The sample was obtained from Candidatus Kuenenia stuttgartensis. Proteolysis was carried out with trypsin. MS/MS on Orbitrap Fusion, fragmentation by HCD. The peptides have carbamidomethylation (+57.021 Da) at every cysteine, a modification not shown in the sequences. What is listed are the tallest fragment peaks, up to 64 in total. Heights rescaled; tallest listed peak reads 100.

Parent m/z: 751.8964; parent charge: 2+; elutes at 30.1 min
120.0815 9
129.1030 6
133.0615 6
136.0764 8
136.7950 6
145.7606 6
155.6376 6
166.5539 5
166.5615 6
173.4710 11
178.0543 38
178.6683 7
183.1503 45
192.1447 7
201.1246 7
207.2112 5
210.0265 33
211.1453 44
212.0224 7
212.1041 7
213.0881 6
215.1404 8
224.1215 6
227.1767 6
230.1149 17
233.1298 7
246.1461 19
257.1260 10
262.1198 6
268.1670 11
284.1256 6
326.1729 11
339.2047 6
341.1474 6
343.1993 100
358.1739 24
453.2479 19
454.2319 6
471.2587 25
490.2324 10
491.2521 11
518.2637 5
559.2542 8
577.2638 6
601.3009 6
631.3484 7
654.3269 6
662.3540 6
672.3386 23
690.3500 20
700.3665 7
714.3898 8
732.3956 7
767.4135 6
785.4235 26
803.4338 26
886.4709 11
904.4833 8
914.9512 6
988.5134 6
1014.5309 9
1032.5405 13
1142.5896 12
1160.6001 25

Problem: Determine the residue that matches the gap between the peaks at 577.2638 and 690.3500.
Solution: They sit 113.0862 apart, and that matches leucine or isoleucine (L/I) (residue mass 113.0841).

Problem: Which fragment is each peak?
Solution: y_2 = 133.0615, y_3 = 246.1461, y_4 = 343.1993, y_5 = 471.2587, y_7 = 700.3665, b_3 = 230.1149, b_5 = 490.2324, b_6 = 577.2638, b_7 = 690.3500, b_8 = 803.4338, b_9 = 904.4833, b_10 = 1032.5405, b_11 = 1160.6001, y_5-NH3 = 454.2319, b_3-H2O = 212.1041, b_6-H2O = 559.2542, b_7-H2O = 672.3386, b_8-H2O = 785.4235, b_9-H2O = 886.4709, b_10-H2O = 1014.5309, b_11-H2O = 1142.5896, a_7 = 662.3540, internal-PL-CO = 183.1503, internal-SL = 201.1246, internal-PL = 211.1453, internal-IT = 215.1404, internal-LI = 227.1767, internal-QQ = 257.1260, internal-PLG = 268.1670, internal-QPL = 339.2047, internal-TQQ = 358.1739, Imm-Y = 136.0764

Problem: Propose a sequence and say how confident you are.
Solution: ATGPYSLITQQPLGG (prob. 99%)

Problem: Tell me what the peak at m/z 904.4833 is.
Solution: The peak at m/z 904.4833 is b_9: the first 9 residues (ATGPYSLIT), charge 1+.

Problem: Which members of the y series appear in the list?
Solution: y2, y3, y4, y5 and y7.

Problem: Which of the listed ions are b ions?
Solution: b3, b5, b6, b7, b8, b9, b10 and b11.